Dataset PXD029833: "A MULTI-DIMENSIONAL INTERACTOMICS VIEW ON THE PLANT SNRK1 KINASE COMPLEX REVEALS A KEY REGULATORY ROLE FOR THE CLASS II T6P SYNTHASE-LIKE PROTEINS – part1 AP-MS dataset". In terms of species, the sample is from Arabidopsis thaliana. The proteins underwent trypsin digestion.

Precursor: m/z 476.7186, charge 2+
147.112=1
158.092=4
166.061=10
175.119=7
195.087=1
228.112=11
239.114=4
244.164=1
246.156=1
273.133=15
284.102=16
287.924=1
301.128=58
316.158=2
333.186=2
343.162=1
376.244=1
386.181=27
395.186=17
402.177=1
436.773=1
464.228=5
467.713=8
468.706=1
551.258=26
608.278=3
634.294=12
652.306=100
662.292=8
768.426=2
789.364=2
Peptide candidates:
  YHTSMSAR	99%
Formula: C39H61N13O13S
Precursor mass error: -0.6 ppm
Intensity explained: 83%
Bonds covered: 7 of 7
Order not fixed by the main ion series: none
Fragment ions: {"y1": 175.119, "y2": 246.156, "y3": 333.186, "y4": 464.228, "y5": 551.258, "y6": 652.306, "y7": 789.364, "y7 2+": 395.186, "b2": 301.128, "b3": 402.177, "y1-NH3": 158.092, "y3-NH3": 316.158, "y6-H2O": 634.294, "y7-H2O 2+": 386.181, "a2": 273.133, "p-H2O 2+": 467.713, "int HT": 239.114}